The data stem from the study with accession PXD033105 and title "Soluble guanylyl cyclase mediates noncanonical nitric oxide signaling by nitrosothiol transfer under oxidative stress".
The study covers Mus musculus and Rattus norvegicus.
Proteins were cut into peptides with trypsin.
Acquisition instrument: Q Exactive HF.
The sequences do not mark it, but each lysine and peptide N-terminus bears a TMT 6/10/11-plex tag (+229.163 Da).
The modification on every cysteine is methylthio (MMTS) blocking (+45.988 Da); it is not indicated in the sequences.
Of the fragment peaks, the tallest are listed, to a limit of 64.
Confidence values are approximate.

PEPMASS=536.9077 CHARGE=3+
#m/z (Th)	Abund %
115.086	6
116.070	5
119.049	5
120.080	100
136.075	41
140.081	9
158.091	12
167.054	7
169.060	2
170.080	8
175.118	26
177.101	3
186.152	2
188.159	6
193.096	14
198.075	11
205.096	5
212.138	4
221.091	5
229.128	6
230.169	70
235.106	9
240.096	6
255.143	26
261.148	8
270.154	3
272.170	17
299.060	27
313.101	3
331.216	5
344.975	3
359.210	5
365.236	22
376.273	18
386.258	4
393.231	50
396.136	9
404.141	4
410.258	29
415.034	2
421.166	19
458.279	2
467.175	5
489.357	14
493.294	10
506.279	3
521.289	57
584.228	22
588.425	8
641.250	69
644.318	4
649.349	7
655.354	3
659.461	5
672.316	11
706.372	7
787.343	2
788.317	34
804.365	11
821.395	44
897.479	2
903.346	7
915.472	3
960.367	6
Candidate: YQQGDFGYCPR
Conf.: 0.99
Modifications: only the fixed ones; Formula: C68[13C]4H102N17[15N]O20S2; Calculated mass: 1607.7064 Da; Error: -3.2 ppm; Bond coverage: 10 of 10; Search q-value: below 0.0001; Observed mass: 1607.701 Da; Stretches of unproven order: none
Labelled peaks:
y1+	175.118
y2+	272.170
y3+	421.166
y4+	584.228
y5+	641.250
y6+	788.317
y7+	903.346
y8+	960.367
b1+	393.231
b2+	521.289
b3+	649.349
b4+	706.372
b5+	821.395
y1-NH3+	158.091
y2-NH3+	255.143
y3-NH3+	404.141
b5-NH3+	804.365
a1+	365.236
a2+	493.294
FG-CO internal	177.101
GY-CO internal	193.096
FG internal	205.096
GY internal	221.091
immonium F	120.080
immonium Y	136.075
tag ion	230.169